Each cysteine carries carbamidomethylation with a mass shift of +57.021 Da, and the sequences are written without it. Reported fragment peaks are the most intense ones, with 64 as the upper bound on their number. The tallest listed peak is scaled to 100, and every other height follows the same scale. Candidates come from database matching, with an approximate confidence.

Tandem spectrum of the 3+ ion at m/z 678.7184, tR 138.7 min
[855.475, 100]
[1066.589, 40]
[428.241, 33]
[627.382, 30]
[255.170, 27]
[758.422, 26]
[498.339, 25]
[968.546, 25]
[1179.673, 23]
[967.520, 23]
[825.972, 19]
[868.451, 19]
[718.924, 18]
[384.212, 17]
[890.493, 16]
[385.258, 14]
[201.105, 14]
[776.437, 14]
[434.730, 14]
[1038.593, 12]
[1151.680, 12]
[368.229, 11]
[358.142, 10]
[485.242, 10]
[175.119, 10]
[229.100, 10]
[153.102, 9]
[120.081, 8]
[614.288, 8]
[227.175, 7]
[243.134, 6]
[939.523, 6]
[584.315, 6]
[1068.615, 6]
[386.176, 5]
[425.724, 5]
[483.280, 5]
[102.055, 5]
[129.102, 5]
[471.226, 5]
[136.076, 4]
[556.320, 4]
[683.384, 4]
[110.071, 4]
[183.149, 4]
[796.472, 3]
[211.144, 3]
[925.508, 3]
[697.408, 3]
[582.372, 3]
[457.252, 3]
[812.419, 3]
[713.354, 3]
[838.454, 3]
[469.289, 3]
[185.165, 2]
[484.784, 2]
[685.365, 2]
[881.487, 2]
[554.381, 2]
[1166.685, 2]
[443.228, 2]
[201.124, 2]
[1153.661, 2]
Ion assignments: {"175.119": "y1", "385.258": "y3", "498.339": "y4", "627.382": "y5", "758.422": "y6", "855.475": "y7", "428.241": "y7^2", "484.784": "y8^2", "1166.685": "y10", "718.924": "y12^2", "776.437": "y13^2", "825.972": "y14^2", "890.493": "y15^2", "255.170": "b2", "384.212": "b3", "483.280": "b4", "868.451": "b7", "434.730": "b7^2", "967.520": "b8", "1066.589": "b9", "1179.673": "b10", "368.229": "y3-NH3", "838.454": "y7-NH3", "881.487": "y15-H2O^2", "425.724": "b7-H2O^2", "227.175": "a2", "939.523": "a8", "1038.593": "a9", "1151.680": "a10", "183.149": "internal-LP-CO", "201.105": "internal-PM-CO", "211.144": "internal-LP", "229.100": "internal-PM", "243.134": "internal-LE", "358.142": "internal-PME", "386.176": "internal-DNR", "469.289": "internal-NRVV", "471.226": "internal-LPME", "485.242": "internal-VDNR", "102.055": "imm. E"}
Proposed sequence: (+27.99)-LLEVDNRVVLPMELPIR
P(correct): 0.85
Other possibilities: something else [0.15]
Mods: formylation on the N-terminus
Intensity explained: 84%
Bonds covered: 13 of 16
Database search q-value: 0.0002
Measured neutral mass: 2033.133 Da
Residues whose order the peaks leave open: L1-L2, N6-R7, P15-I16

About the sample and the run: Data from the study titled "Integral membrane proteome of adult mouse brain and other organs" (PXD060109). Species sampled: Mus musculus. Enzyme: trypsin.